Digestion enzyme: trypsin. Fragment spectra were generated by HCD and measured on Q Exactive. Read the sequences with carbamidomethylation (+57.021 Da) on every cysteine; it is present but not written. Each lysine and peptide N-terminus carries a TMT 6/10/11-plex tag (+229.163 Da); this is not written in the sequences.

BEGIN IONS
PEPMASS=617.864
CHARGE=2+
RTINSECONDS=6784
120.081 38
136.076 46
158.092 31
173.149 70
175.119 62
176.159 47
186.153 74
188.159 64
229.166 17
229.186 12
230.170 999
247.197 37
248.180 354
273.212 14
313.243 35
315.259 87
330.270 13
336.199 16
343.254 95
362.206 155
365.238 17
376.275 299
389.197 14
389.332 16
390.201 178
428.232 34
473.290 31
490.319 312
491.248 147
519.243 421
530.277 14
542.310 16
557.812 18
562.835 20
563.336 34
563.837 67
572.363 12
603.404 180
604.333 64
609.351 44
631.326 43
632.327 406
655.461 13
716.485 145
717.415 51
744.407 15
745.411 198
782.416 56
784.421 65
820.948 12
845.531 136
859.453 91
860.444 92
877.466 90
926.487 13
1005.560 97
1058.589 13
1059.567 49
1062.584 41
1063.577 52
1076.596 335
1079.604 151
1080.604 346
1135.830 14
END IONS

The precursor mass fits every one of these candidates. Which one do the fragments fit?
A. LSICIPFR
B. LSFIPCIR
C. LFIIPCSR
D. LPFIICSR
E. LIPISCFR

Result: C, LFIIPCSR. For the b and y ions, the match counts are 2 for A, 2 for B, 8 for C, 2 for D and 3 for E.

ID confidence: very likely
Peak assignments: imm. F (120.08), y1-17 (158.09), y1 (175.12), whole tag (230.17), a1 (315.26), b1 (343.25), b2 (490.32), y4 (519.24), b3 (603.40), precursor-17^2 (609.35), y5 (632.33), b4 (716.49), y6 (745.41)